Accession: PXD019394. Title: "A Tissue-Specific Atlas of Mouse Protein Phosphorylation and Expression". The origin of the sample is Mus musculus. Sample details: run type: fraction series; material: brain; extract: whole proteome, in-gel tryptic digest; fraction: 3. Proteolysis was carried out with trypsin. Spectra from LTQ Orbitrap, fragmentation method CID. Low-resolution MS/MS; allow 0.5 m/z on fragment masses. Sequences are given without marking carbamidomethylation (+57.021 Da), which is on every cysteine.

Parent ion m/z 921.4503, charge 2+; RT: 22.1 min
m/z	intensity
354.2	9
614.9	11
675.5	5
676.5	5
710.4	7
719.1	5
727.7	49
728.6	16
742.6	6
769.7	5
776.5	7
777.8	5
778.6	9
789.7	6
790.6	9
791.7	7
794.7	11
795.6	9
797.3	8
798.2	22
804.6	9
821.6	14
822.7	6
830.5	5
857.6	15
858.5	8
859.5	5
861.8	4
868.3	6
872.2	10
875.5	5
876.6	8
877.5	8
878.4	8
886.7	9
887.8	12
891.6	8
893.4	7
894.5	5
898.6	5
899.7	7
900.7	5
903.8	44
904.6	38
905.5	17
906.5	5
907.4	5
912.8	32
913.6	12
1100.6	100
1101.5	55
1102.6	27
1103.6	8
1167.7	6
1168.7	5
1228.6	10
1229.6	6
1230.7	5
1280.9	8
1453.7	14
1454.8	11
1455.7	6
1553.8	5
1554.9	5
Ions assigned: 1100.6: y9+, 1101.5: y9+ iso1, 727.7: y12++, 912.8: precursor-H2O++, 857.6: y7-H2O+, 821.6: y14++ or b8-H2O+, 1453.7: y12+, 1454.8: y12+ iso1, 614.9: y10++, 872.2: y15++, 1228.6: y10+, 804.6: y6+, 742.6: b7+, 1167.7: b11+, 1229.6: y10+ iso1, 875.5: y7+, 1553.8: b14+, 1168.7: b11+ iso1, 675.5: y5+
Peptide: VTSTPQKPQAEQEENR
Confidence: 99%
Modifications: none | Precursor error: -3.0 ppm | Intensity explained: 46% | Backbone bonds with an ion: 8 of 15 | Organism: Mus musculus | Observed mass: 1840.886 Da